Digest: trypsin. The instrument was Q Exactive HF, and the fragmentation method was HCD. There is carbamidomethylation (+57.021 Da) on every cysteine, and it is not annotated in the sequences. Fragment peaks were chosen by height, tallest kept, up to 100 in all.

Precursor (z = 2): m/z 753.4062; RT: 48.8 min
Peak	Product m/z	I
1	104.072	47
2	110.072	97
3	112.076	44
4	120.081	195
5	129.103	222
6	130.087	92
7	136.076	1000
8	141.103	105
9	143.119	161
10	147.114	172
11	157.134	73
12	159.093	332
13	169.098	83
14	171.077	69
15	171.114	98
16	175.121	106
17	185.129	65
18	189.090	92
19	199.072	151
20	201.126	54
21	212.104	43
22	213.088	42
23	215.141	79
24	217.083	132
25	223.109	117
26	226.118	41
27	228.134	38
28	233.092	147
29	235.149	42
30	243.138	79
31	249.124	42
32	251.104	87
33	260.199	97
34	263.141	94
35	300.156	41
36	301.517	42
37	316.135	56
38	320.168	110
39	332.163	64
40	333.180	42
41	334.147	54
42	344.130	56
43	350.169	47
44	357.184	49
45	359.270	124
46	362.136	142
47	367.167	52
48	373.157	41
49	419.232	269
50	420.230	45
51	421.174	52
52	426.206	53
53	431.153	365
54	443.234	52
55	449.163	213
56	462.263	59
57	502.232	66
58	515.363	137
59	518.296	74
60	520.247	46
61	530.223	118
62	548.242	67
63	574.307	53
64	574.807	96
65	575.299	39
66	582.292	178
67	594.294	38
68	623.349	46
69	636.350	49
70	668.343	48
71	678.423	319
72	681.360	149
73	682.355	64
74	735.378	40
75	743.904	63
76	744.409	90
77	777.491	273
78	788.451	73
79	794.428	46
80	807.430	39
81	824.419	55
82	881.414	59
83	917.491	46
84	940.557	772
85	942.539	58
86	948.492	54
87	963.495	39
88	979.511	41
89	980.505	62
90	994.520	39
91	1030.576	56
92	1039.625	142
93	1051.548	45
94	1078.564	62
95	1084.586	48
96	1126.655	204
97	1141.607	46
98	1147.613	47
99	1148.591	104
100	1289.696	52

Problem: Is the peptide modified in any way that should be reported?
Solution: Yes. Modification list: formylation on K9.

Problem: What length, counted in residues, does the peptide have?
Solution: 12 residues long.

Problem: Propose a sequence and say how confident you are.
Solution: ESYSVYVYK[+27.9949]VLK
Est. probability: 90%

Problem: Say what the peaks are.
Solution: {"147.114": "y1", "260.199": "y2", "359.270": "y3", "515.363": "y4", "678.423": "y5", "777.491": "y6", "940.557": "y7", "1039.625": "y8", "1126.655": "y9", "217.083": "b2", "129.103": "y1-H2O", "130.087": "y1-NH3", "462.263": "y7-NH3^2", "199.072": "b2-H2O", "362.136": "b3-H2O", "548.242": "b5-H2O", "189.090": "a2", "223.109": "internal SY-CO", "233.092": "internal SY-H2O", "251.104": "internal SY", "263.141": "internal VY", "419.232": "internal VYK[+27.9949]", "426.206": "internal YVY", "582.292": "internal YVYK[+27.9949]", "136.076": "Imm-Y"}

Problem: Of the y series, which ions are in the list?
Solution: y1, y2, y3, y4, y5, y6, y7, y8 and y9.

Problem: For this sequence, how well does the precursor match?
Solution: The calculated value is m/z 753.3979, and the resulting error is +11.0 ppm.